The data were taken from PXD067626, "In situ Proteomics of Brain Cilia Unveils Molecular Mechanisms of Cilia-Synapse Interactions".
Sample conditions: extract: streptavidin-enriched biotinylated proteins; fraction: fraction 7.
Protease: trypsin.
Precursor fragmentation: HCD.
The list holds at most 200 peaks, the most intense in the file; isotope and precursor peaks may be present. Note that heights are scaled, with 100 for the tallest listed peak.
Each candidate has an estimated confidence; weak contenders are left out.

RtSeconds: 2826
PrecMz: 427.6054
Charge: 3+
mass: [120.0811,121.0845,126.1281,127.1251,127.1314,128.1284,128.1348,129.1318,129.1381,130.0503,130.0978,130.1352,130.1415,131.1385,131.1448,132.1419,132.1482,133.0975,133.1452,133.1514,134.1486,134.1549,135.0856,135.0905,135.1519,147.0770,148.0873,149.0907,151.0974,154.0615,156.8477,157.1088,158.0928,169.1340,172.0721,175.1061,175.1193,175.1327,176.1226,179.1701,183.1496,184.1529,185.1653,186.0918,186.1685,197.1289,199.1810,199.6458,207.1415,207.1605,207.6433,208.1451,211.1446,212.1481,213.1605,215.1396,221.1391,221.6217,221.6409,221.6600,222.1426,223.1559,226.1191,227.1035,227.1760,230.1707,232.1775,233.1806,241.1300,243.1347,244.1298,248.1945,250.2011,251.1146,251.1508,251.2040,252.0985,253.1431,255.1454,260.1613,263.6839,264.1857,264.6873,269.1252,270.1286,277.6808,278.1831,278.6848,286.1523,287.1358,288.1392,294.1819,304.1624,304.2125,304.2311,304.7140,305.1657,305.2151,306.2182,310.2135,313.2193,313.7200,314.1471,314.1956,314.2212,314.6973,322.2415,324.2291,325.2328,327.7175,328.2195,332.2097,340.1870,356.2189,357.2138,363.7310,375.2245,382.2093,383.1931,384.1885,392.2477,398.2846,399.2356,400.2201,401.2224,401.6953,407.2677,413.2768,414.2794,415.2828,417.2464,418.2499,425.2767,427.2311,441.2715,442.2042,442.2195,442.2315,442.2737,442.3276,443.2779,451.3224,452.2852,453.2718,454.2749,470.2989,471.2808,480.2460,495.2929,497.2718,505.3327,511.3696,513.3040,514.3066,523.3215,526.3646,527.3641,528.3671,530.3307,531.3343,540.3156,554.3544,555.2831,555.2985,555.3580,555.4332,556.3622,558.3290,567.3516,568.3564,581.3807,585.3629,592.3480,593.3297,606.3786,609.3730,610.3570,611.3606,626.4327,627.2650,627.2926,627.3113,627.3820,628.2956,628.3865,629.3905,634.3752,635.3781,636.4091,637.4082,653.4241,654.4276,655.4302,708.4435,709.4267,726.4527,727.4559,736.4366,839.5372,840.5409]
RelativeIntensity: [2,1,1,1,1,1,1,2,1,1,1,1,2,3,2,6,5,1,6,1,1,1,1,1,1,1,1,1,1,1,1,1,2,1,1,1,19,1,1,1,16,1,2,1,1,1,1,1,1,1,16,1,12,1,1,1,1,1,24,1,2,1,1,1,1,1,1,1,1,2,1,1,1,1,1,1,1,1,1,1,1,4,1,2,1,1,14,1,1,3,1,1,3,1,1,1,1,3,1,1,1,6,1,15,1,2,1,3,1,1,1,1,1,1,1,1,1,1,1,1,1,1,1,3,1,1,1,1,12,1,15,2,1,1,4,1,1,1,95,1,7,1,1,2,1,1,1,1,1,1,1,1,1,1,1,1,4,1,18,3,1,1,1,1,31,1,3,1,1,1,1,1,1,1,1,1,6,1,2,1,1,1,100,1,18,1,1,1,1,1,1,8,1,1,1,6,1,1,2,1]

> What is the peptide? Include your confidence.
[TMTpro]-HLVPLIER (0.99)

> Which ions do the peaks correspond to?
126.1281 reporter ion; 127.1251 reporter ion; 127.1314 reporter ion; 128.1284 reporter ion; 128.1348 reporter ion; 129.1318 reporter ion; 129.1381 reporter ion; 130.1352 reporter ion; 130.1415 reporter ion; 131.1385 reporter ion; 131.1448 reporter ion; 132.1419 reporter ion; 132.1482 reporter ion; 133.1452 reporter ion; 133.1514 reporter ion; 134.1486 reporter ion; 134.1549 reporter ion; 135.1519 reporter ion; 157.1088 y1-H2O; 158.0928 y1-NH3; 169.1340 int. VP-CO; 175.1193 y1; 176.1226 y1 13C; 183.1496 int. PL-CO; 184.1529 int. PL-CO 13C; 185.1653 int. LV-CO; 186.1685 int. LV-CO 13C; 197.1289 int. VP; 199.1810 int. LI-CO; 211.1446 int. PL; 212.1481 int. PL 13C; 213.1605 int. LV; 215.1396 int. IE-CO; 221.6409 b1++; 222.1426 b1++ 13C; 227.1760 int. LI; 243.1347 int. IE; 278.1831 b2++; 278.6848 b2++ 13C; 286.1523 y2-H2O; 287.1358 y2-NH3; 288.1392 y2-NH3 13C; 304.1624 y2; 305.2151 tag ion; 306.2182 tag ion 13C; 310.2135 int. LVP; 314.1956 y5++; 314.6973 y5++ 13C; 324.2291 int. PLI; 325.2328 int. PLI 13C; 327.7175 b3++; 328.2195 b3++ 13C; 356.2189 int. LIE; 363.7310 y6++; 399.2356 y3-H2O; 400.2201 y3-NH3; 401.2224 y3-NH3 13C; 414.2794 a1; 415.2828 a1 13C; 417.2464 y3; 418.2499 y3 13C; 442.2737 b1; 443.2779 b1 13C; 453.2718 int. PLIE; 454.2749 int. PLIE 13C; 513.3040 y4-NH3; 514.3066 y4-NH3 13C; 527.3641 a2; 528.3671 a2 13C; 530.3307 y4; 531.3343 y4 13C; 555.3580 b2; 556.3622 b2 13C; 609.3730 y5-H2O; 610.3570 y5-NH3; 611.3606 y5-NH3 13C; 626.4327 a3; 627.3820 y5; 628.3865 y5 13C; 629.3905 y5 13C2; 654.4276 b3; 655.4302 b3 13C; 708.4435 y6-H2O; 709.4267 y6-NH3; 726.4527 y6; 727.4559 y6 13C; 839.5372 y7; 840.5409 y7 13C

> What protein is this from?
Cytoplasmic FMR1-interacting protein 1 (Cyfip1, Q7TMB8), residues 1058 to 1065 (not unique: other genes encoding it, 1).

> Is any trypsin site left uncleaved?
No, none.